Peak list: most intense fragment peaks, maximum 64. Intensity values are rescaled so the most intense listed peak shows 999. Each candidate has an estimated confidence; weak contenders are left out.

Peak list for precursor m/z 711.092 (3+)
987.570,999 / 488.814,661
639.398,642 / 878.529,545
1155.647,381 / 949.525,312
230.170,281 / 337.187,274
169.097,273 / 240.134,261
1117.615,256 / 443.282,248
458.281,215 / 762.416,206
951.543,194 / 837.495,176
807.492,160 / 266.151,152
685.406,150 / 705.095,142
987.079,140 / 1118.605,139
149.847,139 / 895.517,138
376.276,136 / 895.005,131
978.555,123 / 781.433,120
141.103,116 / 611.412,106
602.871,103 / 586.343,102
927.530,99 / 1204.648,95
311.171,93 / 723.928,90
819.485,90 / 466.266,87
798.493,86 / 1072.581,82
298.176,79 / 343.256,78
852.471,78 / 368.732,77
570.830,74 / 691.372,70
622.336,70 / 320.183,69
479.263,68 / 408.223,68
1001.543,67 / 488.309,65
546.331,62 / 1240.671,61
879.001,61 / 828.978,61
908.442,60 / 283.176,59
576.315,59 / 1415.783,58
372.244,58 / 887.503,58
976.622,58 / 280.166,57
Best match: (+229.16)-LDQVIELN(+0.98)GGK(+229.16)EK(+229.16), near certain, 99%
Mods: a TMT 6/10/11-plex tag on the N-terminus, deamidation on N8, a TMT 6/10/11-plex tag on K11 and a TMT 6/10/11-plex tag on K13 | Calculated monoisotopic mass: 2130.2505 Da | Share of listed intensity explained: 29% | Bonds covered: 9 of 12 | Precursor neutral mass: 2130.254 Da | Residues the ladder does not order: G9-E12
Labelled peaks: 230.170: tag ion | 343.256: b1 | 376.276: y1 | 458.281: b2 | 488.814: y5^2 | 546.331: y6^2 | 586.343: b3 | 602.871: y7^2 | 685.406: b4 | 705.095: precursor-H2O^3 | 723.928: y9^2 | 798.493: b5 | 828.978: y11-NH3^2 | 837.495: y11^2 | 895.005: y12^2 | 927.530: b6 | 976.622: y5 | 1155.647: b8

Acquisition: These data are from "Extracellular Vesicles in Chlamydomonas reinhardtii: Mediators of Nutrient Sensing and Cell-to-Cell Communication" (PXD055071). The sample analysed here came from Chlamydomonas reinhardtii. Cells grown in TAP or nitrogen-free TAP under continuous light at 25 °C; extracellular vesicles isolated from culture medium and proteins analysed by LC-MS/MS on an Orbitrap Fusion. Conditions of this sample: material: extracellular vesicles from culture medium. The digestion used trypsin. Instrument = Orbitrap Fusion; fragmentation = HCD.